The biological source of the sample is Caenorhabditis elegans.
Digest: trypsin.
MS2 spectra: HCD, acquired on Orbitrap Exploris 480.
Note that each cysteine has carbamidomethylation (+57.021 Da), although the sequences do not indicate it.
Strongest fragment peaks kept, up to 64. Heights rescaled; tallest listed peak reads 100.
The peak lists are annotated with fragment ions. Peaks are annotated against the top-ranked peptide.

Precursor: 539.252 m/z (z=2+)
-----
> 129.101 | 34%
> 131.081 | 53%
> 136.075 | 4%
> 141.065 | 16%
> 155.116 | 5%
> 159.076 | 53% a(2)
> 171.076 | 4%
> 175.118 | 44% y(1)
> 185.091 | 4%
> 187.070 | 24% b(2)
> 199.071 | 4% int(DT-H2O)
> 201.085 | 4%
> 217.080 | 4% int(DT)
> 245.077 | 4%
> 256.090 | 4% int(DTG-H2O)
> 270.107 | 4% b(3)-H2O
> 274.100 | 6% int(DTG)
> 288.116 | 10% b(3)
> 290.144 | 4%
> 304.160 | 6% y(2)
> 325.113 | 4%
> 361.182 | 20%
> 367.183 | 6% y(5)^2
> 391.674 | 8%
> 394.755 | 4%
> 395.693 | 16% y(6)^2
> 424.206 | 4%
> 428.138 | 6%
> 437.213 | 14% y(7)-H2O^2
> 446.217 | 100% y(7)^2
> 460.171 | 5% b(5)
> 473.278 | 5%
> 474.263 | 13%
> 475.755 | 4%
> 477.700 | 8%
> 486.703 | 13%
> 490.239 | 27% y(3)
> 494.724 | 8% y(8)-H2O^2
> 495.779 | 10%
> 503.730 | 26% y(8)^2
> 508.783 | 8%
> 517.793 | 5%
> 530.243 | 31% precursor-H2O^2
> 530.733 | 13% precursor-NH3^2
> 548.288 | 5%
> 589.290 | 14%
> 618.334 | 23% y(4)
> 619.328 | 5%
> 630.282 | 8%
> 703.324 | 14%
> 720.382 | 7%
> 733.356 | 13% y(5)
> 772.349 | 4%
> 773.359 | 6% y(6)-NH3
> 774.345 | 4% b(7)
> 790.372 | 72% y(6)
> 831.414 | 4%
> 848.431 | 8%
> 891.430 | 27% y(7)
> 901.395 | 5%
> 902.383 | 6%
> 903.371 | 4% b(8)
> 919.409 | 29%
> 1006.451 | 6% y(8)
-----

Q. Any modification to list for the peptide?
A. No.

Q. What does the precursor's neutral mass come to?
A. Evaluating 2 × (m/z − 1.00728) gives 1076.489 Da.

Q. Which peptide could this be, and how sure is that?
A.
1. ADTGDKWER, probability 99%